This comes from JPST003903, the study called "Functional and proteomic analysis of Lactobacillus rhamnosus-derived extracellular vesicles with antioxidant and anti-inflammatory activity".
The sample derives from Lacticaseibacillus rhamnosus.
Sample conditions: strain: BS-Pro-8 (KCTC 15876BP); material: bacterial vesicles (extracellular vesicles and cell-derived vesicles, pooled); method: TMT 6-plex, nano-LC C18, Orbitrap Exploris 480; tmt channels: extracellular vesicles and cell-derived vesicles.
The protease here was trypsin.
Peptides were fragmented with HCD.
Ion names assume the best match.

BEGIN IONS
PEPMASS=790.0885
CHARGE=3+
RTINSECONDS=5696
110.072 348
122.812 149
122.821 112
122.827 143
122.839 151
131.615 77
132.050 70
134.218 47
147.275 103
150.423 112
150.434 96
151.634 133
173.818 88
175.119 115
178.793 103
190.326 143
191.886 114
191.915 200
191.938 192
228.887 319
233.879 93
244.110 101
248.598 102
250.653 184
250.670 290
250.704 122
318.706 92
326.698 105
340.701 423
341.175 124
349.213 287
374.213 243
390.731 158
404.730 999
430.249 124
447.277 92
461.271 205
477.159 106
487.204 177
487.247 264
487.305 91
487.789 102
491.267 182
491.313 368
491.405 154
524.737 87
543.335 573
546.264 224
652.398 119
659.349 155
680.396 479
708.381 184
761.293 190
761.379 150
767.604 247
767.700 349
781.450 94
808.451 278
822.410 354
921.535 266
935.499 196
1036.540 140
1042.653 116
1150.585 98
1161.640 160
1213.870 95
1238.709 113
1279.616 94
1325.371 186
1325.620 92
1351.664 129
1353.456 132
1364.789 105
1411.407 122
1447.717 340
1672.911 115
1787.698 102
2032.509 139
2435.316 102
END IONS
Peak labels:
  175.12 y(1) +R
  374.21 y(3) +QA
  546.26 y(5) +GD
  659.35 y(6) +L
  822.41 y(7) +Y
  935.50 y(8) +I
  1036.54 y(9) +T
  1150.59 y(10) +N
  1279.62 y(11) +E
  1447.72 y(13) +PA
  430.25 b(2) +[TMT6plex]-EA
  543.34 b(3) +L
  680.40 b(4) +H
  340.70 b(4)^2+
  808.45 b(5) +Q
  404.73 b(5)^2+
  921.54 b(6) +L
  461.27 b(6)^2+
  708.38 b(11)-18^2+
  652.40 a(4)
  110.07 H immonium
Likeliest peptide: [TMT6plex]-EALHQLPAENTIYLGDQAR (99%)
Modified residues: a TMT 6/10/11-plex tag on the N-terminus
Theoretical neutral mass: 2367.2386 Da
Share of listed intensity explained: 42%
Residues whose order the peaks leave open: E1-A2, P7-A8, G15-D16, Q17-A18